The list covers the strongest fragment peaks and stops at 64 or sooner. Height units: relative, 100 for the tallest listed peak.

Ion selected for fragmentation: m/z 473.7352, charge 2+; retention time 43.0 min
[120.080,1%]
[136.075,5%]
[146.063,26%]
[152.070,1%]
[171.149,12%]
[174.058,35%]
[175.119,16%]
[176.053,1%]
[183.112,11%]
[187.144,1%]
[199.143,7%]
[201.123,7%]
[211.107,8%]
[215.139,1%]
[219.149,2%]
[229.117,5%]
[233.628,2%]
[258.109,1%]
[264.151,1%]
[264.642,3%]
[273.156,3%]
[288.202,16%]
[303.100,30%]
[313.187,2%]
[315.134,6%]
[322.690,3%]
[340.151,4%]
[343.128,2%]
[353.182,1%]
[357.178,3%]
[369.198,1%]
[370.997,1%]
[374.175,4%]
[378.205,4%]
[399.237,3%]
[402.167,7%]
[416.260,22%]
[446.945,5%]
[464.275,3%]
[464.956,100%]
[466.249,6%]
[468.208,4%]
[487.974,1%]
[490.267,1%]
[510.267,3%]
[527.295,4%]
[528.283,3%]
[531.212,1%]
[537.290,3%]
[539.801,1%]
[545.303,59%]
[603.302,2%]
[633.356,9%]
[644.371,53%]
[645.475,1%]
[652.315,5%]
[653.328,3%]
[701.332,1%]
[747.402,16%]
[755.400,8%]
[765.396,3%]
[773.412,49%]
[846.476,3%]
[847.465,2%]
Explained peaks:
- 175.119: y1
- 288.202: y2
- 416.260: y3
- 545.303: y4
- 273.156: y4^2
- 644.371: y5
- 322.690: y5^2
- 773.412: y6
- 174.058: b1
- 303.100: b2
- 402.167: b3
- 531.212: b4
- 399.237: y3-17
- 527.295: y4-18
- 264.151: y4-18^2
- 264.642: y4-17^2
- 755.400: y6-18
- 378.205: y6-18^2
- 146.063: a1
- 374.175: a3
- 201.123: int EV-28
- 211.107: int EV-18
- 229.117: int EV
- 258.109: int EQ
- 357.178: int VEQ
Top candidate: [Acetyl]-MEVEQLR
Est. probability: 0.99
Modifications: acetylation on the N-terminus; Elemental formula: C39H67N11O14S; Monoisotopic mass: 945.4590 Da; Matched intensity: 61%; Source protein: Guanine nucleotide-binding protein G(I)/G(S)/G(O) subunit gamma-11 (GNG11, P61952); Location: 17-23; Organism: Homo sapiens; Residues the ladder does not order: none

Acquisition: Taxonomy: Homo sapiens. Protease: trypsin. The data were collected using HCD fragmentation.